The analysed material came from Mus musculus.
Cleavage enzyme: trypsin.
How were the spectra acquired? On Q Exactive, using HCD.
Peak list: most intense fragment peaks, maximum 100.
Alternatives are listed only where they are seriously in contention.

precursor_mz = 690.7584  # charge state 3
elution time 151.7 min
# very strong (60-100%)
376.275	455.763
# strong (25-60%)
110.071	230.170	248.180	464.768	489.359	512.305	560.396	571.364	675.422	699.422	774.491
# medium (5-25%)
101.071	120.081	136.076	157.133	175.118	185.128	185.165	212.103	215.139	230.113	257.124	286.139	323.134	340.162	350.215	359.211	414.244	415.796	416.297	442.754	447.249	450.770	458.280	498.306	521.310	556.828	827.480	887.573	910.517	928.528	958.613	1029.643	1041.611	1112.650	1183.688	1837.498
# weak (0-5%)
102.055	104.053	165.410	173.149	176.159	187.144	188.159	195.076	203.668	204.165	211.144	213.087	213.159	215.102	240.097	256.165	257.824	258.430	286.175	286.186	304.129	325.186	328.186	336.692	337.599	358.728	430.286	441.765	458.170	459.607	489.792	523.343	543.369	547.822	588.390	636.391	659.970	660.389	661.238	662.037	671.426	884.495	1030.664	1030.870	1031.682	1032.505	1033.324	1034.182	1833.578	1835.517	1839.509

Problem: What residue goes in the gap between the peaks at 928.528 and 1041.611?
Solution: Subtraction gives 113.083, which matches the residue mass of leucine or isoleucine (L/I) (113.084).

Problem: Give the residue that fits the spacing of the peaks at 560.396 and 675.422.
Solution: It works out to 115.026, which fits aspartate (D) (residue mass 115.027).

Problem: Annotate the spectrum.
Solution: Q immonium (101.071); E immonium (102.055); LA-CO internal (157.133); LA internal (185.128); VI-CO internal (185.165); TL-CO internal (187.144); QT-H2O internal (212.103); VI internal (213.159); VD internal (215.102); TL internal (215.139); QT internal (230.113); cleaved tag (230.170); LAA internal (256.165); QQ internal (257.124); VDA internal (286.139); TLA internal (286.175); IVD internal (328.186); b1 (359.211); y1 (376.275); a2 (430.286); b2 (458.280); y2 (489.359); a3 (543.369); y3 (560.396); b3 (571.364); a4 (671.426); y4 (675.422); b4 (699.422); y5 (774.491); b5 (827.480); y6 (887.573); b6-H2O (910.517); b6 (928.528); y7 (958.613); y8 (1029.643); b7 (1041.611); b8 (1112.650); b9 (1183.688)

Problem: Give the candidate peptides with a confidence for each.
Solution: [+229.1629]-EVIQQTLAAIVDAIK[+229.1629]
ID confidence: very high

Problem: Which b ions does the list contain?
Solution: b1, b2, b3, b4, b5, b6, b7, b8 and b9.

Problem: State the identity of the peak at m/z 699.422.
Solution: m/z 699.422 is labelled b4, which refers to the first 4 residues (EVIQ), charge 1+.